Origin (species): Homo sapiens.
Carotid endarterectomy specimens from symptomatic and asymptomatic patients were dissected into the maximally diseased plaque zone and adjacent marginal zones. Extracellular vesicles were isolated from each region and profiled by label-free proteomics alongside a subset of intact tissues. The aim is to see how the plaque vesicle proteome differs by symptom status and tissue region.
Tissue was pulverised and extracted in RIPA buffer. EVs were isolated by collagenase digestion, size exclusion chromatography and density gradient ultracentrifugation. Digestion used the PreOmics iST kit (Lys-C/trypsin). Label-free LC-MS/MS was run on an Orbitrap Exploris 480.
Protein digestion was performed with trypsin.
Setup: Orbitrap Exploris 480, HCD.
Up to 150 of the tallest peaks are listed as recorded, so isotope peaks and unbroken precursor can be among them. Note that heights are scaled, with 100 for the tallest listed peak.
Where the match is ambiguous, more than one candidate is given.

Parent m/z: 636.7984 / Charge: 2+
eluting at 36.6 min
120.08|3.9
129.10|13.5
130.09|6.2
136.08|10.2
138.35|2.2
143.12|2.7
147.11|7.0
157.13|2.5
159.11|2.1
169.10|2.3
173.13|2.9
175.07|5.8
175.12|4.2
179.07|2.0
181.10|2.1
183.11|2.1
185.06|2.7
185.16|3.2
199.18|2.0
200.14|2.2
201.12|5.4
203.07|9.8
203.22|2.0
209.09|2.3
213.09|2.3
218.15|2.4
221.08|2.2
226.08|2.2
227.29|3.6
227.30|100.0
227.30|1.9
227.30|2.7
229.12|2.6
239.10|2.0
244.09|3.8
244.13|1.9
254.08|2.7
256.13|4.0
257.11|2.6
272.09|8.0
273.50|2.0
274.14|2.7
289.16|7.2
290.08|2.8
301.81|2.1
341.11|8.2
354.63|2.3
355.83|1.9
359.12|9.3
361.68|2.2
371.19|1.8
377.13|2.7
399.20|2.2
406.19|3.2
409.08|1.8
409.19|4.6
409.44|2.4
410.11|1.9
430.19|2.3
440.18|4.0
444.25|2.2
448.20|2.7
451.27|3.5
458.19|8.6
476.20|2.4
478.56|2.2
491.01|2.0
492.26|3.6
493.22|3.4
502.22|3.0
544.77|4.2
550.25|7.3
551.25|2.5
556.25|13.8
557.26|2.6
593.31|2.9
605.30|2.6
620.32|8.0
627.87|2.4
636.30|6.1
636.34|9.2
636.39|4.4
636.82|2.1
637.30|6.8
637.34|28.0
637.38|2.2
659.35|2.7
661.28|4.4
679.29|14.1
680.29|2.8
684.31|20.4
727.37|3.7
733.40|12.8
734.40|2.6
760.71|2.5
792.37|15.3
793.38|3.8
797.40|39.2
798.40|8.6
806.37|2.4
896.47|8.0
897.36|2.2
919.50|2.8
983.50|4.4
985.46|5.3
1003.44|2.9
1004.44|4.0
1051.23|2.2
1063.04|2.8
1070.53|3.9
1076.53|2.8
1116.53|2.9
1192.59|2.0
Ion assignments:
  175.12 y1
  409.19 y3
  556.25 y4
  684.31 y5
  797.40 y6
  399.20 y6²⁺
  896.47 y7
  983.50 y8
  492.26 y8²⁺
  1070.53 y9
  203.07 b2
  377.13 b4
  476.20 b5
  620.32 y5-CH4SO
  733.40 y6-CH4SO
  919.50 y8-CH4SO
  185.06 b2-H2O
  272.09 b3-H2O
  359.12 b4-H2O
  458.19 b5-H2O
  175.07 a2
  448.20 a5
  256.13 internal SSV-H2O
  274.14 internal SSV
  120.08 immonium F
  557.26 y4 M+1
  734.40 y6-CH4SO M+1
  798.40 y6 M+1
Possible peptides: {"DSSSVIQFM(+15.99)SR": "99%"}
Modified residues: oxidation on M9 | Formula: C52H85N15O20S | Error: +0.5 ppm | Intensity explained: 32% | Bonds covered: 8 of 10 | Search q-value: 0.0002 | Source protein: Integrin alpha-9 (ITGA9, Q13797) | Location: 930-940 | Species: Homo sapiens | Measured neutral mass: 1271.582 Da | Order not shown by the fragments: D1-S2, M9-S10